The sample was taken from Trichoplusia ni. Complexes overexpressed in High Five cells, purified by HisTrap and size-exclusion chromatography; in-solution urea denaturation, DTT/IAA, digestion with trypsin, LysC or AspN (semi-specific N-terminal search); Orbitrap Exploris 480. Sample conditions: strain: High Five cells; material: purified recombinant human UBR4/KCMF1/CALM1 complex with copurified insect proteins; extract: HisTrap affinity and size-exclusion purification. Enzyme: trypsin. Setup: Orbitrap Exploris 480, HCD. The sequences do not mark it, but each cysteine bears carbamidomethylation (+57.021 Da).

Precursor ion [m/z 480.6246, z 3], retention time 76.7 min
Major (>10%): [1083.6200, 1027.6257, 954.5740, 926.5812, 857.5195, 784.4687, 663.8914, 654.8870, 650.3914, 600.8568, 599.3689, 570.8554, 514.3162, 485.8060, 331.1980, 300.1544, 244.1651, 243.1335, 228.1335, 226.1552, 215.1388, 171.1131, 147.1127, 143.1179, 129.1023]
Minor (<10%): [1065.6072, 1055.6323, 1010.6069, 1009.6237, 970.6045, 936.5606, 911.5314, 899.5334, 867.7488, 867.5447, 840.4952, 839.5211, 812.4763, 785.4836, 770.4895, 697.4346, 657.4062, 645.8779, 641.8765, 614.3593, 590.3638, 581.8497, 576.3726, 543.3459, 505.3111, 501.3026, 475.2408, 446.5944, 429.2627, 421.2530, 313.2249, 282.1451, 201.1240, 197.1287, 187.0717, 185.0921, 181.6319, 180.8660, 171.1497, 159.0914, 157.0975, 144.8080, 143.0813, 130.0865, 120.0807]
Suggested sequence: LEGLGISIRVASPK 99%
Molecular formula: C64H114N18O19
Theoretical neutral mass: 1438.8508 Da
Mass error: +0.8 ppm
Intensity explained: 77%
Bonds covered: 12 of 13
Protein match: RNA-splicing ligase RtcB homolog (LOC113508025, A0A7E5X325)
Stretches of unproven order: V10-A11
Ions assigned: y(1)-H2O 129.1023, y(1)-NH3 130.0865, internal GL-CO 143.1179, y(1) 147.1127, y(3)-H2O(2+) 157.0975, internal GL 171.1131, internal SP 185.0921, internal EG 187.0717, internal IS 201.1240, a(2) 215.1388, y(2)-H2O 226.1552, internal GLG 228.1335, b(2) 243.1335, y(2) 244.1651, b(3)-H2O 282.1451, b(3) 300.1544, y(3) 331.1980, y(8)(2+) 429.2627, y(9)(2+) 485.8060, y(5) 501.3026, y(10)-H2O(2+) 505.3111, y(10)(2+) 514.3162, y(11)(2+) 570.8554, y(12)-H2O(2+) 590.3638, y(12)(2+) 599.3689, y(13)-H2O(2+) 654.8870, y(6) 657.4062, y(13)(2+) 663.8914, y(7) 770.4895, y(8)-NH3 840.4952, y(8) 857.5195, y(9) 970.6045, y(10)-H2O 1009.6237, y(10)-NH3 1010.6069, y(10) 1027.6257